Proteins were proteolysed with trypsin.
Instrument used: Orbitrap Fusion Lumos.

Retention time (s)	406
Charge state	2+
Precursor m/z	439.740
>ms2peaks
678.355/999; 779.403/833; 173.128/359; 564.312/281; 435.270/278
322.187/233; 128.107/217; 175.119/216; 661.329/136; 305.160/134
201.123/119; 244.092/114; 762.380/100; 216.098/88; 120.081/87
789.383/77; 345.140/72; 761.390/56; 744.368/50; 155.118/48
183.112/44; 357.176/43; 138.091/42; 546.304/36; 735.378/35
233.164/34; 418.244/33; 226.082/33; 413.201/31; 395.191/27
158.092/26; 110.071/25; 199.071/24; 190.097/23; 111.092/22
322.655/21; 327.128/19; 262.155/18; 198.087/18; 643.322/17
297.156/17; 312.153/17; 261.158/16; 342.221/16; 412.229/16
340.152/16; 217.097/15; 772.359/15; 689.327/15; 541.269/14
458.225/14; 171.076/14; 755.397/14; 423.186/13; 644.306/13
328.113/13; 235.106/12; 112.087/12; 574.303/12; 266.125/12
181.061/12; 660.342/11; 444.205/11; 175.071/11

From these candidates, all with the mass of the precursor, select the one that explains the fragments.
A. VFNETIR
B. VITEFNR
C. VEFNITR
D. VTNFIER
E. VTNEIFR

E = VTNEIFR. Count of matched b and y ions: 2 for A, 2 for B, 2 for C, 5 for D and 8 for E.

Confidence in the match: 0.99
What each peak is:
112.09	imm(R-NH3)
120.08	imm(F)
158.09	y1-NH3
173.13	a2
175.12	y1
183.11	b2-H2O
198.09	internal TN-H2O
201.12	b2
216.10	internal TN
226.08	internal NE-H2O
233.16	internal IF-CO
244.09	internal NE
261.16	internal IF
297.16	b3-H2O
305.16	y2-NH3
322.19	y2
327.13	internal TNE-H2O
345.14	internal TNE
357.18	internal NEI
418.24	y3-NH3
435.27	y3
444.21	b4
458.23	internal TNEI
546.30	y4-H2O
564.31	y4
660.34	y5-H2O
661.33	y5-NH3
678.36	y5
761.39	y6-H2O
762.38	y6-NH3
779.40	y6